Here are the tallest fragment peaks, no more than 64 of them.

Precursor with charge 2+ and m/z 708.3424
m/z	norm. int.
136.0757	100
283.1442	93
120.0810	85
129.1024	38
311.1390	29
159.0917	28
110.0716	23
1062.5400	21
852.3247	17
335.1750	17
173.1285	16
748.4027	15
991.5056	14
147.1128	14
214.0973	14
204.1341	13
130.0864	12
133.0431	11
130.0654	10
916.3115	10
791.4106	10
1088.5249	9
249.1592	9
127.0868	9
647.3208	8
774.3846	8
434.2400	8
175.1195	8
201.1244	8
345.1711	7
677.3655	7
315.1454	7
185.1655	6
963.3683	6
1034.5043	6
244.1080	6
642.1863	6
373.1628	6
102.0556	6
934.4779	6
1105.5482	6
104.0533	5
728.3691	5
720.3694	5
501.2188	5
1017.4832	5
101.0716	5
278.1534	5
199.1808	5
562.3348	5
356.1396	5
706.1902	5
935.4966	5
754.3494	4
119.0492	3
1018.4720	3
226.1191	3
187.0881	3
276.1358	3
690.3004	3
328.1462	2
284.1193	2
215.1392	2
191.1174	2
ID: no confident match

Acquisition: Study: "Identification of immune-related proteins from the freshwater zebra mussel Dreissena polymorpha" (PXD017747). Species: Dreissena polymorpha. Digestion enzyme: trypsin. Measured on Q Exactive HF.